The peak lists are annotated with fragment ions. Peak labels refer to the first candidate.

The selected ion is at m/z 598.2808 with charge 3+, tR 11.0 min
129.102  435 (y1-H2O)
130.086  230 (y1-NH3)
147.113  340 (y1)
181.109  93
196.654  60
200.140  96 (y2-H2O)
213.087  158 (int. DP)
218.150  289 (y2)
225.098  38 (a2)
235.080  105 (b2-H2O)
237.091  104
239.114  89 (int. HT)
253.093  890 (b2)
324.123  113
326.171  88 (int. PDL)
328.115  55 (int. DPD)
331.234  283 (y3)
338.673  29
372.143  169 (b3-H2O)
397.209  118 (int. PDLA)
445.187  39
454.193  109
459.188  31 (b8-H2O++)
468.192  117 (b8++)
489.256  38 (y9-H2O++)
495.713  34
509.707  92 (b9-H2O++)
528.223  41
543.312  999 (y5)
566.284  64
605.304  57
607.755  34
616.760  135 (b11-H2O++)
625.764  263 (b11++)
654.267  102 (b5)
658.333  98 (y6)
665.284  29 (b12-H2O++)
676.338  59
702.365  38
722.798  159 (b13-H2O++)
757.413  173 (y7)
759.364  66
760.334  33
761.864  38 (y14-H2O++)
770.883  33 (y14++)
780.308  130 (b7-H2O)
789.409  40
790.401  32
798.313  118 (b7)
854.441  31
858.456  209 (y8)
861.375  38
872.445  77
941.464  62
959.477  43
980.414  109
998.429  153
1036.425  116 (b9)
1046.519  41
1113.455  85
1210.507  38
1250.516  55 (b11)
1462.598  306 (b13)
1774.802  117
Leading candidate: HN[+0.9840]HTYGSHTVDPDLAK
Confidence: 98%
Also possible: none
Formula: C77H113N23O27; Share of listed intensity explained: 78%; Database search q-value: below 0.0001; Precursor neutral mass: 1791.821 Da; Order not fixed by the main ion series: H1-N2, H3-Y5, G6-S7, P12-D13

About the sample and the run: Sample organism: Sordaria macrospora. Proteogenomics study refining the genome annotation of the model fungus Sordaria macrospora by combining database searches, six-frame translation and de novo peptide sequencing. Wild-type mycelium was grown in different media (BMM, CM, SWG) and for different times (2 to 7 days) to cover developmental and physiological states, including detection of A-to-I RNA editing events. Experimental condition: strain: R19027 (wild type); genotype: wild type; genome: PRJNA391581; material: mycelium; time: 7 days; medium: BMM liquid medium; method: trypsin digestion, pH 8. The digesting enzyme was trypsin.